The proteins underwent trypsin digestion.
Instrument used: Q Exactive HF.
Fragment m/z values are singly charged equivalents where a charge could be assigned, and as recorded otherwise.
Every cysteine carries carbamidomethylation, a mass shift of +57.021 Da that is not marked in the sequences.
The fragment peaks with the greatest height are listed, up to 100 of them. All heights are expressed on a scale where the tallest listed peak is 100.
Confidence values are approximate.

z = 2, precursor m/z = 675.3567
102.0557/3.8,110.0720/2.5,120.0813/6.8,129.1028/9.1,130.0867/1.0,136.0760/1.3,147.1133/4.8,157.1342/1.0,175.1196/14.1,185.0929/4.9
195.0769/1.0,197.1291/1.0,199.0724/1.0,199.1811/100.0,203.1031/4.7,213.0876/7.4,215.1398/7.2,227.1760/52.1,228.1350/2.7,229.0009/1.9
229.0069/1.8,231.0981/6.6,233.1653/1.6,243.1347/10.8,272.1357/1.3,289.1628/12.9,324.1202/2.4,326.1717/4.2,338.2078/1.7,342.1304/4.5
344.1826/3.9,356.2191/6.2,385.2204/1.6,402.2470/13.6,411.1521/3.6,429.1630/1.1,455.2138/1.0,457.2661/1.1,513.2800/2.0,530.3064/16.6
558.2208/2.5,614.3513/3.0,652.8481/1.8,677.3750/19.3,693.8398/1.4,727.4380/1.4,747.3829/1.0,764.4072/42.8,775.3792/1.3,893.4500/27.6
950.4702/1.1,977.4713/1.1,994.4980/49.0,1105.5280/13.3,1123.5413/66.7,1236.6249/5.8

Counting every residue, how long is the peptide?
Length: 11 residues.

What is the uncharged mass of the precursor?
1348.699 Da, obtained as 2 × (m/z − 1.00728).

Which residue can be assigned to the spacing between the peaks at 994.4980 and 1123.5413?
The separation is 129.0433, consistent with glutamate (E) at residue mass 129.0426.

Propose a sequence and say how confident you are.
LLETESFQLNR [almost certain, 99%]

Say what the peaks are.
175.12 = y1+; 289.16 = y2+; 402.25 = y3+; 530.31 = y4+; 677.38 = y5+; 764.41 = y6+; 893.45 = y7+; 994.50 = y8+; 1123.54 = y9+; 1236.62 = y10+; 227.18 = b2+; 356.22 = b3+; 457.27 = b4+; 272.14 = y2-NH3+; 385.22 = y3-NH3+; 513.28 = y4-NH3+; 747.38 = y6-NH3+; 977.47 = y8-NH3+; 1105.53 = y9-H2O+; 338.21 = b3-H2O+; 199.18 = a2+; 203.10 = internal-ET-CO; 213.09 = internal-ET-H2O; 215.14 = internal-LE-CO; 228.14 = internal-LN; 231.10 = internal-ET; 243.13 = internal-LE; 326.17 = internal-LET-H2O; 344.18 = internal-LET; 102.06 = E immonium; 120.08 = F immonium

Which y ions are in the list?
y1, y2, y3, y4, y5, y6, y7, y8, y9 and y10.

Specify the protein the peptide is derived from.
Acetyl-CoA carboxylase 1 (Acaca, Q5SWU9), residues 596 to 606.